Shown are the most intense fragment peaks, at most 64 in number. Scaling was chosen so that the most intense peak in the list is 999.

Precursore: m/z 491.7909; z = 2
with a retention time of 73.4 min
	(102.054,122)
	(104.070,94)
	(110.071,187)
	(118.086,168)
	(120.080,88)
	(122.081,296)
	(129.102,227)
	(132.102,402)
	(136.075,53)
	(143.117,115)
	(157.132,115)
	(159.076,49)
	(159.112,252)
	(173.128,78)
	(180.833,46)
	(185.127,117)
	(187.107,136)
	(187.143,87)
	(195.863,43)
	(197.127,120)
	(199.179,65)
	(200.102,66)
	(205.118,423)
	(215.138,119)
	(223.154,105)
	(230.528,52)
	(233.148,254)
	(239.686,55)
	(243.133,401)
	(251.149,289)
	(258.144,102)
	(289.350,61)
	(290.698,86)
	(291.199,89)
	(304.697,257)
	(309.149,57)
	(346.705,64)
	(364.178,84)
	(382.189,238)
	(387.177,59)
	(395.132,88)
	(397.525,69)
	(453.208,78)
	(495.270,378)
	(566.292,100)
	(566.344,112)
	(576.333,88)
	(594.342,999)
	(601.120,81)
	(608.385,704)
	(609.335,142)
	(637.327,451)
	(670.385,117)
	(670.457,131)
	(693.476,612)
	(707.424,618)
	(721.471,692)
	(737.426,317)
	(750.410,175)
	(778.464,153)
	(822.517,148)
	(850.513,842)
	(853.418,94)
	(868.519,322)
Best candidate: HLMIVIASV
Confidence in the match: 99%
Next best: none close
Mods: none
Chemical formula: C45H79N11O11S
Monoisotopic mass: 981.5681 Da
Share of listed intensity explained: 31%
Source protein: Msx2-interacting protein (SPEN, Q96T58)
Location: 3656-3664
Neutral mass: 981.567 Da
Order not fixed by the main ion series: H1-L2
Matched peaks:
	(102.054,122) = n/a
	(104.070,94) = n/a
	(110.071,187) = imm(H)
	(118.086,168) = y_1
	(120.080,88) = n/a
	(122.081,296) = n/a
	(129.102,227) = n/a
	(132.102,402) = n/a
	(136.075,53) = n/a
	(143.117,115) = n/a
	(157.132,115) = n/a
	(159.076,49) = n/a
	(159.112,252) = n/a
	(173.128,78) = n/a
	(180.833,46) = n/a
	(185.127,117) = n/a
	(187.107,136) = y_2-H2O
	(187.143,87) = n/a
	(195.863,43) = n/a
	(197.127,120) = n/a
	(199.179,65) = n/a
	(200.102,66) = n/a
	(205.118,423) = y_2
	(215.138,119) = n/a
	(223.154,105) = a_2
	(230.528,52) = n/a
	(233.148,254) = n/a
	(239.686,55) = n/a
	(243.133,401) = n/a
	(251.149,289) = b_2
	(258.144,102) = y_3-H2O
	(289.350,61) = n/a
	(290.698,86) = n/a
	(291.199,89) = n/a
	(304.697,257) = n/a
	(309.149,57) = n/a
	(346.705,64) = n/a
	(364.178,84) = b_3-H2O
	(382.189,238) = b_3
	(387.177,59) = n/a
	(395.132,88) = n/a
	(397.525,69) = n/a
	(453.208,78) = n/a
	(495.270,378) = b_4
	(566.292,100) = n/a
	(566.344,112) = a_5
	(576.333,88) = b_5-H2O
	(594.342,999) = b_5
	(601.120,81) = n/a
	(608.385,704) = n/a
	(609.335,142) = n/a
	(637.327,451) = n/a
	(670.385,117) = n/a
	(670.457,131) = n/a
	(693.476,612) = n/a
	(707.424,618) = b_6
	(721.471,692) = n/a
	(737.426,317) = n/a
	(750.410,175) = n/a
	(778.464,153) = b_7
	(822.517,148) = n/a
	(850.513,842) = n/a
	(853.418,94) = n/a
	(868.519,322) = n/a
Looks chimeric with: HLSDLALTL, charge 2, m/z 491.78; its peaks: y_1 132.102, y_2 233.148, b_4 453.208, b_5 566.292, b_6 637.327, b_7 750.410

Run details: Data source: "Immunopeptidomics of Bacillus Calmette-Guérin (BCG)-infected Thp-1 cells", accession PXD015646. Recorded for this sample: organism: Homo sapiens infected with Mycobacterium bovis BCG; strain: THP-1; material: macrophage-like cells (PMA-differentiated); treatment: infection with BCG-GFP; extract: HLA class I-bound peptides (W6/32 immunoprecipitation); fraction: pooled odd HPLC fractions. Enzyme field: none; sample not digested. The spectra were recorded on Orbitrap Fusion Lumos.